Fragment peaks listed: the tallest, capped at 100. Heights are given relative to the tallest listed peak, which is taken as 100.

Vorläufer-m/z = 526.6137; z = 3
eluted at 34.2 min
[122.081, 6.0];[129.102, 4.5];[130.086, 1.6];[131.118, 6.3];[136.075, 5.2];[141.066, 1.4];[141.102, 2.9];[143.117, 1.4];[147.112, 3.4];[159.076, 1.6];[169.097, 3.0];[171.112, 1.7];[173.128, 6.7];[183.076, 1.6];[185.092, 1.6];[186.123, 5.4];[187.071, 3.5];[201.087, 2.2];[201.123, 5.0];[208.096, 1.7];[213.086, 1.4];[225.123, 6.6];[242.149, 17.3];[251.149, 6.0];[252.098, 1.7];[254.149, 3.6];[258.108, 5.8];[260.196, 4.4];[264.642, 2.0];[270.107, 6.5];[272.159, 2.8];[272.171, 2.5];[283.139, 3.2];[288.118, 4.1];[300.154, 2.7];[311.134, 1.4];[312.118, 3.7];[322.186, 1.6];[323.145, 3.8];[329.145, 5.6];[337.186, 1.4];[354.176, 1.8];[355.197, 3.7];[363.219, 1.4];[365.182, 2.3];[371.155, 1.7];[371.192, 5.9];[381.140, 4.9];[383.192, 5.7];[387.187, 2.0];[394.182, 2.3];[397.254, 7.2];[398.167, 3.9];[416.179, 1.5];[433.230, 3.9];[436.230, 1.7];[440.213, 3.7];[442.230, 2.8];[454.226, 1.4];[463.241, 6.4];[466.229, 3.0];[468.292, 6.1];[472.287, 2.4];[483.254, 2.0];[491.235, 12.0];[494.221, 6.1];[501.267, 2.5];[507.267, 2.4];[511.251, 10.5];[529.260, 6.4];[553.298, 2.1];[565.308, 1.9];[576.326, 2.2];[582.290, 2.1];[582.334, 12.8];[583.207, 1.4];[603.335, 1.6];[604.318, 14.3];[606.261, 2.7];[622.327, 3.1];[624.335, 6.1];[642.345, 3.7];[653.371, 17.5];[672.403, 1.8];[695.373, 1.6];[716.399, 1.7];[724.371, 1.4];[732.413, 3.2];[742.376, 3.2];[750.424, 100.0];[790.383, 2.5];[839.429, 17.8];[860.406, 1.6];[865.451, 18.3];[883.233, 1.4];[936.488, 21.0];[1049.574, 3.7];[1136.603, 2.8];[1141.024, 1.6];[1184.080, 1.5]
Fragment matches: y1 = 147.11, y2 = 260.20, y3 = 397.25, y4 = 468.29, y5 = 582.33, y6 = 653.37, y7 = 750.42, y8 = 865.45, y8 2+ = 433.23, y9 = 936.49, y10 = 1049.57, y11 = 1136.60, y12 2+ = 604.32, b2 = 242.15, b3 = 371.19, b4 = 442.23, b5 = 529.26, b6 = 642.35, y1-H2O = 129.10, y1-NH3 = 130.09, y5-NH3 = 565.31, b2-NH3 = 225.12, b5-H2O = 511.25, b6-H2O = 624.34, b7-H2O = 695.37, a5 = 501.27, AS-H2O internal = 141.07, PA-CO internal = 141.10, AS internal = 159.08, PA internal = 169.10, SI-CO internal = 173.13, EA-H2O internal = 183.08, DP-CO internal = 185.09, AD internal = 187.07, EA internal = 201.09, SI internal = 201.12, DP internal = 213.09, HL internal = 251.15, ASI-H2O internal = 254.15, QE internal = 258.11, EAS-H2O internal = 270.11, ASI internal = 272.16, PAN internal = 283.14, EAS internal = 288.12, IAD internal = 300.15, QEA-H2O internal = 311.13, AHL internal = 322.19, NAH internal = 323.15, QEA internal = 329.15, PANA internal = 354.18, SIAD internal = 387.19, ANAH internal = 394.18, DPAN internal = 398.17, QEAS internal = 416.18, NAHL internal = 436.23, PANAH internal = 491.24
Sequences that fit:
- IQEASIADPANAHLK 99%
Elemental formula: C68H112N20O23
Intensity explained: 74%
Bonds covered: 13 of 14
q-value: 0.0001
Source protein: ATP-dependent helicase/nuclease subunit A (addA, Q99VC3)
Location: 80-94
Residues whose order the peaks leave open: I1-Q2

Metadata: Sample from Staphylococcus aureus. The sample: extract: insoluble protein fraction, trypsin digest. Proteins were cut into peptides with trypsin. Instrument for these spectra: Q Exactive.